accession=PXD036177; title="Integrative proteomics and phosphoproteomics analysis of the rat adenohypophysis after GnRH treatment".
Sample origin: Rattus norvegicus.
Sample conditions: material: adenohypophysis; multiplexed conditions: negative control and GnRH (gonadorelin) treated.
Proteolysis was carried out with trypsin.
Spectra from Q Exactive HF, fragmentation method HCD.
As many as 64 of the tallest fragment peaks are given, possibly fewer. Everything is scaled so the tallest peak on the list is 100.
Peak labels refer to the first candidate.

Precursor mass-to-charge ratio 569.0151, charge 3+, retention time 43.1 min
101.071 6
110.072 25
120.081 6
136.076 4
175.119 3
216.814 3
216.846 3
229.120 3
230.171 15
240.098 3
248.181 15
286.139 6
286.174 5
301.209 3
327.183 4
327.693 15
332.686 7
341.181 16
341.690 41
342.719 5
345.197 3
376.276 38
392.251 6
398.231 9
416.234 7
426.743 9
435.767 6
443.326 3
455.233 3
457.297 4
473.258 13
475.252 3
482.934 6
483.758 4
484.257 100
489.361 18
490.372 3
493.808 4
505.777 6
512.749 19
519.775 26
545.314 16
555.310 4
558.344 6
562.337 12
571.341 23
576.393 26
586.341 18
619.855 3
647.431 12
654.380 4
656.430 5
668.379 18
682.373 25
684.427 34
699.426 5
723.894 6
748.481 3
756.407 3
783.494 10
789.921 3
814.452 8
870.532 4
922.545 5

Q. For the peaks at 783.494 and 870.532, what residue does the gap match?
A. Gap of 87.038 observed, consistent with residue mass 87.032 for serine (S).

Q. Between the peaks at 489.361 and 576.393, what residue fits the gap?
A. The peaks are 87.032 apart, matching serine (S) with residue mass 87.032.

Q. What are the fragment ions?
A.
376.276: y(1) +K[+229.1629]
489.361: y(2) +I
576.393: y(3) +S
647.431: y(4) +A
748.481: y(5) +T
922.545: y(7) +SS
457.297: b(2) +[+229.1629]-NL
571.341: b(3) +N
684.427: b(4) +L
783.494: b(5) +V
870.532: b(6) +S
656.430: a(4)
230.171: intact tag

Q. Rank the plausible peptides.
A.
- [+229.1629]-NLNLVSSTASIK[+229.1629] (prob. 0.99)